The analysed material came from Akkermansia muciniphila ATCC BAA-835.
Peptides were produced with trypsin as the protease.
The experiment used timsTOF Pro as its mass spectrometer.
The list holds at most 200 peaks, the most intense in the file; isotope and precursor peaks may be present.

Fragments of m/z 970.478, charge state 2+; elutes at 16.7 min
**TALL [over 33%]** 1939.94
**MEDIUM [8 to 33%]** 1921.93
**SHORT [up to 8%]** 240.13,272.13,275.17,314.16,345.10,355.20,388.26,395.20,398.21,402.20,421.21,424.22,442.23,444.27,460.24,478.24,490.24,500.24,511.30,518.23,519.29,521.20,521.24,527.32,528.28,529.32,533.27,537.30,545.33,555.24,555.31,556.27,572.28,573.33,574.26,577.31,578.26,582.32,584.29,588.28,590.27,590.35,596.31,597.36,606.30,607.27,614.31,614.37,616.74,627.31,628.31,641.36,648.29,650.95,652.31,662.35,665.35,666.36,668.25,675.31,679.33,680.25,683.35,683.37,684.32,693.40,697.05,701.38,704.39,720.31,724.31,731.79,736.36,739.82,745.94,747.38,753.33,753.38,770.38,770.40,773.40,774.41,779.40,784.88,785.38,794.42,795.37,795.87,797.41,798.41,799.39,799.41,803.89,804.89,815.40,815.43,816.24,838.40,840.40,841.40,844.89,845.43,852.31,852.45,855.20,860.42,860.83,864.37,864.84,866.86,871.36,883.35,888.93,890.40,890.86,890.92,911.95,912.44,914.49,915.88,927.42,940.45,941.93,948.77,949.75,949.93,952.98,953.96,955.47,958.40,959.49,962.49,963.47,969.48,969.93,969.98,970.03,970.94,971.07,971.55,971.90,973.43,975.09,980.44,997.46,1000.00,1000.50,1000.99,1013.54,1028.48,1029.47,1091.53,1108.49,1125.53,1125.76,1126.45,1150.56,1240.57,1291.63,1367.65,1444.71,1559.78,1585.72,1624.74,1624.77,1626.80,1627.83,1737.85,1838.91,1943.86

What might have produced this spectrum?
1. TTLGSLQNPTSSFQGPAPH - 0.99

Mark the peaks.
355.20 -> b4-H2O | 421.21 -> y4 | 442.23 -> b5-H2O | 460.24 -> b5 | 478.24 -> y5 | 545.33 -> a6 | 555.31 -> b6-H2O | 573.33 -> b6 | 606.30 -> y6 | 675.31 -> y13-H2O^2 | 683.37 -> b7-H2O | 684.32 -> y13^2 | 701.38 -> b7 | 753.38 -> y7 | 797.41 -> b8-H2O | 798.41 -> b8-NH3 | 799.41 -> b8-NH3 iso1 | 803.89 -> y16-H2O^2 | 815.43 -> b8 | 840.40 -> y8 | 860.42 -> y17-H2O^2 | 927.42 -> y9 | 1013.54 -> b10 | 1028.48 -> y10 | 1108.49 -> y11-NH3 | 1125.53 -> y11 | 1367.65 -> y13 | 1444.71 -> b14-H2O | 1624.77 -> y16 | 1737.85 -> y17 | 1838.91 -> y18 | 1939.94 -> precursor

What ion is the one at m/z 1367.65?
The peak at m/z 1367.65 belongs to y13, i.e. the last 13 residues (QNPTSSFQGPAPH), charge 1+.

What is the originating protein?
Carbohydrate-selective porin OprB (Amuc_2127, B2UPQ8), residues 215 to 233.

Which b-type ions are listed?
b5, b6, b7, b8 and b10.